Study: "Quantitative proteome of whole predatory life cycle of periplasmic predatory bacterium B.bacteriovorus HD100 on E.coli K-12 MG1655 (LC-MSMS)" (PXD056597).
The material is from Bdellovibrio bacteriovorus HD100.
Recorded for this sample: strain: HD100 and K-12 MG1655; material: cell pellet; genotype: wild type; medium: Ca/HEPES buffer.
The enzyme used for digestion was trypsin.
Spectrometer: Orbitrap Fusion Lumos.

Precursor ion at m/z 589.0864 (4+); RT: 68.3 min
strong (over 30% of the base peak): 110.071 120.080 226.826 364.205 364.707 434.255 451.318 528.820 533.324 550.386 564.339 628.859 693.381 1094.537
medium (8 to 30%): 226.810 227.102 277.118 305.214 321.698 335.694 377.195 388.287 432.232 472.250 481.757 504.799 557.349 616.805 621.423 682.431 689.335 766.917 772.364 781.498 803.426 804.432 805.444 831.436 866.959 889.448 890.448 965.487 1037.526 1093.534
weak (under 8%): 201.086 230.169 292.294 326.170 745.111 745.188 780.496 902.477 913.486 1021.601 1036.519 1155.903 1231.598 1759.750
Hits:
  [TMTpro]-SMTK[TMTpro]AEEFEAAVK[TMTpro]	99%
Molecular formula: C86[13C]21H176N18[15N]6O31S | Calculated mass: 2352.3181 Da | Bonds covered: 9 of 12
Fragment matches:
120.080 → imm(F)
201.086 → int. AE
277.118 → int. EF
305.214 → cleaved tag
451.318 → y1
528.820 → b4 2+
550.386 → y2
564.339 → b5 2+
621.423 → y3
628.859 → b6 2+
693.381 → b7 2+
766.917 → b8 2+
831.436 → b9 2+
866.959 → b10 2+
902.477 → b11 2+
Probably mixed in: [TMTpro]-EVHGFSIQEWAR [z=3] - y3 432.232, b2 533.324, y5 689.335, y7 889.448, y8 1036.519, y9 1093.534